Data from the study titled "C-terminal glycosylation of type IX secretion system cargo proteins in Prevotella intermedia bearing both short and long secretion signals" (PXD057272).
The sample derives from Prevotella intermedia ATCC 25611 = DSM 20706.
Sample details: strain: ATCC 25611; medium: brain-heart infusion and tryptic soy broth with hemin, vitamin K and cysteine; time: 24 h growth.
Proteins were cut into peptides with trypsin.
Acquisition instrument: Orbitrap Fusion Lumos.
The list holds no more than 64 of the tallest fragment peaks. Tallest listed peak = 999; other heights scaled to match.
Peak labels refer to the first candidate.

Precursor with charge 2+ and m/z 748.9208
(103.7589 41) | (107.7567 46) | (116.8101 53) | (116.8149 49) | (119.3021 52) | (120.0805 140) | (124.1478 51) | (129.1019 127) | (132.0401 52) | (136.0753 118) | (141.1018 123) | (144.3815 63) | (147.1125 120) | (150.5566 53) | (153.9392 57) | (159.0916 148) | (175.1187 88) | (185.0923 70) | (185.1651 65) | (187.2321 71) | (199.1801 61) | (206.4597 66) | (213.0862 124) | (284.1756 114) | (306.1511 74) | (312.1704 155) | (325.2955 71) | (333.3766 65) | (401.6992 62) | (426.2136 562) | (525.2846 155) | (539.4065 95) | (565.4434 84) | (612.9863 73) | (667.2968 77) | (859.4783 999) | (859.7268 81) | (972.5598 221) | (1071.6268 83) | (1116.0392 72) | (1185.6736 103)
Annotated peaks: y1 +R 175.12, y9 859.48, y10 +I 972.56, y11 +V 1071.63, y12 +N 1185.67, b2 +(+26.02)-VW 312.17, b3 +N 426.21, b4 +V 525.28, a2 284.18, imm F 120.08, imm W 159.09
Best candidate: (+26.02)-VWNVIPFVGAGVGR
Match confidence: 40%
Not ruled out: none of these, 60%
Measured neutral mass: 1495.827 Da